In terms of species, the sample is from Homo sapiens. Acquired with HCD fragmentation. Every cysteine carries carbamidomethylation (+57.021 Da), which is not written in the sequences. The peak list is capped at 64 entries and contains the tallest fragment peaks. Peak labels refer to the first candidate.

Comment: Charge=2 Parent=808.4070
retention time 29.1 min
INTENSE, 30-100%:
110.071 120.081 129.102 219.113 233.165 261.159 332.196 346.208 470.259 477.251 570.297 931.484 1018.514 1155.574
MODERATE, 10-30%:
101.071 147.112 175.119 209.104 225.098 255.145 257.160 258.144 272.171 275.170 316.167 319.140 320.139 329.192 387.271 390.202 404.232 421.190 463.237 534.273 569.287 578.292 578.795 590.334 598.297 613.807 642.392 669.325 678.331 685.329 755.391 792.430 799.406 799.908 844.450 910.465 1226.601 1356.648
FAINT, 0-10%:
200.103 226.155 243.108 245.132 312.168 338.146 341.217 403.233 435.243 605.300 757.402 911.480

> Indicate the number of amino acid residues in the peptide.
It contains 15 residues.

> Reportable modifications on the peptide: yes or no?
No modifications to list.

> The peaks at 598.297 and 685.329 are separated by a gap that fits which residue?
Observed difference: 87.032. Matching residue: serine (S). Residue mass: 87.032.

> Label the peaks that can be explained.
immonium H = 110.071, immonium F = 120.081, y1 = 175.119, internal AH = 209.104, internal HS = 225.098, a2 = 233.165, y2-NH3 = 255.145, b2 = 261.159, y2 = 272.171, y3-NH3 = 312.168, y3 = 329.192, internal EAH = 338.146, b3 = 390.202, b8-H2O++ = 421.190, y11-H2O++ = 569.287, y11++ = 578.292, y11++ 13C = 578.795, b5 = 598.297, y12-NH3++ = 605.300, y12++ = 613.807, y6 = 642.392, y13-H2O++ = 669.325, y13++ = 678.331, b6 = 685.329, precursor-H2O++ = 799.406, precursor-H2O++ 13C = 799.908, y8 = 844.450, y9 = 931.484, y10 = 1018.514, y11 = 1155.574, y12 = 1226.601

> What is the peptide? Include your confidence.
FLEAHSSSDVTIGPR - confident, 99%

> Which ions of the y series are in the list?
y1, y2, y3, y6, y8, y9, y10, y11, y12 and y13.

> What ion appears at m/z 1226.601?
m/z 1226.601 represents y12, namely the last 12 residues (AHSSSDVTIGPR), charge 1+.

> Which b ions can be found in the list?
b2, b3, b5 and b6.